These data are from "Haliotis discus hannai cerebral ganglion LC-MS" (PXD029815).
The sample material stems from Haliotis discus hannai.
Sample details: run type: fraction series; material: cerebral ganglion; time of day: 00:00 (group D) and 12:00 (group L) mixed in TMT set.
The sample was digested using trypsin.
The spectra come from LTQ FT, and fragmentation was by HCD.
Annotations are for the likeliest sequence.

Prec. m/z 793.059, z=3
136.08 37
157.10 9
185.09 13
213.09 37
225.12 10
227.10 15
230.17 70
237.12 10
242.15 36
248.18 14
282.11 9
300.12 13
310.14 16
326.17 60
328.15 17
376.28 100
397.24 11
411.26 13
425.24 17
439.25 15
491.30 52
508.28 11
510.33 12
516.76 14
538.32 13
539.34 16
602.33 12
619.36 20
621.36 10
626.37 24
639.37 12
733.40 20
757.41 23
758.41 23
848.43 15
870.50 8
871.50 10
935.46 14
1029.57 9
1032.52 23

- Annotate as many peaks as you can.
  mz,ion
136.08,Y immonium
157.10,int PS-CO
185.09,int PS
213.09,int PD
227.10,int PE
230.17,intact tag
282.11,int DPS-H2O
300.12,int DPS
310.14,int TPE-H2O
326.17,b(3)
328.15,int TPE
376.28,y(1)
411.26,a(4)
425.24,int PDLV
439.25,b(4)
491.30,y(2)
510.33,a(5)
516.76,y(7) 2+
538.32,b(5)
602.33,y(3)-NH3
619.36,y(3)
621.36,b(6)-H2O
639.37,b(6)
733.40,y(4)
848.43,y(5)
935.46,y(6)
1032.52,y(7)

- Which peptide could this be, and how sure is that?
  LPDLVTPETYTDPSDNQDK(+229.16)
Match probability: 99%

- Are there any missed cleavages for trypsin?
  Count: 0.

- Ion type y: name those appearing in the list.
  y1, y2, y3, y4, y5, y6 and y7.

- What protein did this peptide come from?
  Hemocyanin type 1 (A0A7R6RYX0), residues 954 to 972.

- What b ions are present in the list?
  b3, b4, b5 and b6.